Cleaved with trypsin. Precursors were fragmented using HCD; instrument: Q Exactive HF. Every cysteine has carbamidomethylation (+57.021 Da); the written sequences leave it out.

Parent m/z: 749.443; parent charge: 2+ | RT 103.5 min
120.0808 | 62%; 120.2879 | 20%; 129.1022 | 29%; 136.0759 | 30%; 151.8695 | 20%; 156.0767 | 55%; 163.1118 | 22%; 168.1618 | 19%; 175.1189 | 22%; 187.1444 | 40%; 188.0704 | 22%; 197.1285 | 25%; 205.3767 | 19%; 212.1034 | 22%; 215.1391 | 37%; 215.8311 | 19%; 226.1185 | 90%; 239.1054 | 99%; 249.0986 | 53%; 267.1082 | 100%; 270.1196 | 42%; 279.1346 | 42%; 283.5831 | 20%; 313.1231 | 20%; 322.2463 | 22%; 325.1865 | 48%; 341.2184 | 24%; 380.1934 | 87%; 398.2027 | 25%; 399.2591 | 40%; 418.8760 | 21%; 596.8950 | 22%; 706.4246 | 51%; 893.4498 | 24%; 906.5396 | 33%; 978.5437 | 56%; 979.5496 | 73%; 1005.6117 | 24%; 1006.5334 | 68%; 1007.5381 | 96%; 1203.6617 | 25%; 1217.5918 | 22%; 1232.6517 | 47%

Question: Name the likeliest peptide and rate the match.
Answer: EHLLVSIPLLINH (very high)

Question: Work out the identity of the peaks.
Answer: {"y1+": 156.0767, "y2+": 270.1196, "y6+": 706.4246, "y8+": 906.5396, "y9+": 1005.6117, "b2+": 267.1082, "b3+": 380.1934, "b2-H2O+": 249.0986, "internal LIN": 341.2184}

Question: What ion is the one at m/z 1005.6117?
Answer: m/z 1005.6117 = y9+; the last 9 residues (VSIPLLINH), charge 1+.